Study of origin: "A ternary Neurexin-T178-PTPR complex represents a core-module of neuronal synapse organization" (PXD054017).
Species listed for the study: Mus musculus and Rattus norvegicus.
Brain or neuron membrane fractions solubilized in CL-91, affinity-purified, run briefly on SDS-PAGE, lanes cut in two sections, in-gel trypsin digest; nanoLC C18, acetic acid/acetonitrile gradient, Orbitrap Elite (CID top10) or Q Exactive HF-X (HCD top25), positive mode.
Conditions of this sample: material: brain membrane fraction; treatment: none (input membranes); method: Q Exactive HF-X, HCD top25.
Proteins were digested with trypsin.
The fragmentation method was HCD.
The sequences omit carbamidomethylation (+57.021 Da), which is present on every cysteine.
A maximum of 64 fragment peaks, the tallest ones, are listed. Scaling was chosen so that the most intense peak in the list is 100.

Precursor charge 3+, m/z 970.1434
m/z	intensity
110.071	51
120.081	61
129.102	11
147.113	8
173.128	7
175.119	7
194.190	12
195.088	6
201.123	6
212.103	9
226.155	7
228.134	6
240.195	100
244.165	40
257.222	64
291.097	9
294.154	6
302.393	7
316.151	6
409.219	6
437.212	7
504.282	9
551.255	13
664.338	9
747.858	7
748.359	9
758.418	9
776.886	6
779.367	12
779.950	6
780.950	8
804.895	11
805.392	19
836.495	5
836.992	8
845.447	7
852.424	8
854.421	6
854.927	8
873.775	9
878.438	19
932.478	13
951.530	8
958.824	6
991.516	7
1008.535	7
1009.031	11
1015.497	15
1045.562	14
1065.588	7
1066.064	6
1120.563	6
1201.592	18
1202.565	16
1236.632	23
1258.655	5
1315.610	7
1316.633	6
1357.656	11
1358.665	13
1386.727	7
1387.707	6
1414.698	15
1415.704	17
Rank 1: [Formyl]-FDFPDELRPAVVHGVWYFNSPYPK
ID confidence: favoured, 75%
Close rivals: n/a
Measured neutral mass: 2907.408 Da
Ion assignments: immonium F = 120.081 | immonium H = 110.071 | y2+ = 244.165 | b14++ isotope = 805.392 | b12+ isotope = 1415.704 | b12+ = 1414.698 | y8+ = 1015.497 | y23-NH3++ = 1358.665 | y11+ = 1357.656 | b14++ = 804.895 | y1-H2O+ = 129.102 | y17++ = 1009.031 | b2+ = 291.097 | y4+ = 504.282 | y12++ isotope = 748.359 | b15++ isotope = 854.927 | y1+ = 147.113 | y7+ = 852.424 | y12++ = 747.858 | y2-H2O+ = 226.155 | b15++ = 854.421 | int VHG = 294.154